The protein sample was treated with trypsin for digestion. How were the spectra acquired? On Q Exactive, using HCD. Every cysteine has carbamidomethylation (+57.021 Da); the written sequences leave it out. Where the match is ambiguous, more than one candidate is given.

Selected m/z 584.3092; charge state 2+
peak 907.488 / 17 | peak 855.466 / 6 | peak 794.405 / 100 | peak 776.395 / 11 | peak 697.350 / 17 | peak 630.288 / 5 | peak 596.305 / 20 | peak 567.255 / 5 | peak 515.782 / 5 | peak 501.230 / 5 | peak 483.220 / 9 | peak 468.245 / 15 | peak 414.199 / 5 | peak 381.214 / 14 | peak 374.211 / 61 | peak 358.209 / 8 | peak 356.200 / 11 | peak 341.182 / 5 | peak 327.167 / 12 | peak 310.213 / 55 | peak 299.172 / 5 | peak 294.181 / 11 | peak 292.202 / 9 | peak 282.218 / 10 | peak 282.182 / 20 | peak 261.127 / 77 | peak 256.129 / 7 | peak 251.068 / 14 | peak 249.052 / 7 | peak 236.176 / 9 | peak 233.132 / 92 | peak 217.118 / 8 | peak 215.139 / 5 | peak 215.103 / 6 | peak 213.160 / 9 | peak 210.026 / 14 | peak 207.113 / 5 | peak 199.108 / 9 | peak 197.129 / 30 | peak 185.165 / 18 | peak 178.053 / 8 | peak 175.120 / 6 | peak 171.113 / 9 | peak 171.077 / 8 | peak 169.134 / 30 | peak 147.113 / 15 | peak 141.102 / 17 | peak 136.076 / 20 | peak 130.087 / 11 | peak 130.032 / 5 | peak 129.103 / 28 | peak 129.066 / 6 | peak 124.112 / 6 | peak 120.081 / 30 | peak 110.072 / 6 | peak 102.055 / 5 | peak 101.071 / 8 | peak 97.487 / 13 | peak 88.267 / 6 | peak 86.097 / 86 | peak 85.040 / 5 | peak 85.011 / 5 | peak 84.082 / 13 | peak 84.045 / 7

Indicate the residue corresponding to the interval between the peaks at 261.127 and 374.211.
The gap comes to 113.084. The residue that fits is leucine or isoleucine (L/I), residue mass 113.084.

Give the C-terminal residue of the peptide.
That is lysine (K).

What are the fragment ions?
y1 +K (147.113) | y2 +F (294.181) | y3 +S (381.214) | y4 +S (468.245) | y6 +GA (596.305) | y7 +T (697.350) | y8 +P (794.405) | y9 +L (907.488) | b2 +M(+15.99)L (261.127) | b3 +L (374.211) | y1-18 (129.103) | y1-17 (130.087) | y8-18 (776.395) | b2-64 (197.129) | b3-64 (310.213) | b3-18 (356.200) | a2 (233.132) | internal GA-28 (101.071) | internal GA (129.066) | internal PT-28 (171.113) | internal PT (199.108) | internal PTG (256.129) | internal PTGA (327.167) | internal PTGAS (414.199) | internal PTGASS (501.230) | Imm-K-17 (84.082) | Imm-L/I (86.097) | Imm-F (120.081)

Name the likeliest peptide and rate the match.
M(+15.99)LLPTGASSFK - 85%; else M(+15.99)ILPTGASSFK - 10%

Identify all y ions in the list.
y1, y2, y3, y4, y6, y7, y8 and y9.

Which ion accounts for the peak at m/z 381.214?
The peak at m/z 381.214 is assigned to y3, which represents the last 3 residues (SFK), charge 1+.

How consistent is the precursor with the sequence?
Compared with the calculated m/z (584.3075), the error amounts to +2.8 ppm.

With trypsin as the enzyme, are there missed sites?
No site was missed.